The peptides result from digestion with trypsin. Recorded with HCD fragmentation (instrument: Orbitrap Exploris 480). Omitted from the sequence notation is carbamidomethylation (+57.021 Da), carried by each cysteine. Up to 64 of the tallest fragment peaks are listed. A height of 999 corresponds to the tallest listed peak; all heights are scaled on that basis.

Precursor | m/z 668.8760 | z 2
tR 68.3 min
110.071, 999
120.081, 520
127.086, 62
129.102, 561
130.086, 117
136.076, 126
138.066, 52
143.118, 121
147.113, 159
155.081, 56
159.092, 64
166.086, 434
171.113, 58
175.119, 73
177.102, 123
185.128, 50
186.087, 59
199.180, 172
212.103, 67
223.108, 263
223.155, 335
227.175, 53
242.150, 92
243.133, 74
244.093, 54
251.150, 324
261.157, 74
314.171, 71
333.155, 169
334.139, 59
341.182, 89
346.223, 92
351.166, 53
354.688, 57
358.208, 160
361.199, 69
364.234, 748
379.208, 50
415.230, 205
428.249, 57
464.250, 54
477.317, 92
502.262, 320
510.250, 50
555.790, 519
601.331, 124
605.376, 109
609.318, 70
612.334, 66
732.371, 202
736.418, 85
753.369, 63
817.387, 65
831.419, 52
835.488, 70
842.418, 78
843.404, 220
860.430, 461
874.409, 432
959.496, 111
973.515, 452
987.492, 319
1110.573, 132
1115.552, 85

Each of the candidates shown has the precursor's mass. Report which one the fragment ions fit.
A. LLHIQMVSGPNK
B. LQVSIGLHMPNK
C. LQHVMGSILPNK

Option A. Per candidate, the matched b and y ions number 18 for A, 6 for B and 8 for C.

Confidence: high, 99%
Peak assignments:
mz,ion
147.113,y1
261.157,y2
358.208,y3
415.230,y4
502.262,y5
601.331,y6
732.371,y7
860.430,y8
973.515,y9
1110.573,y10
555.790,y10^2
612.334,y11^2
227.175,b2
364.234,b3
477.317,b4
605.376,b5
736.418,b6
835.488,b7
129.102,y1-18
130.086,y1-17
341.182,y3-17
842.418,y8-18
843.404,y8-17
346.223,b3-18
199.180,a2
127.086,internal GP-28
155.081,internal GP
212.103,internal PN
223.155,internal LH-28
242.150,internal IQ
251.150,internal LH
379.208,internal HIQ
510.250,internal HIQM
110.071,immonium H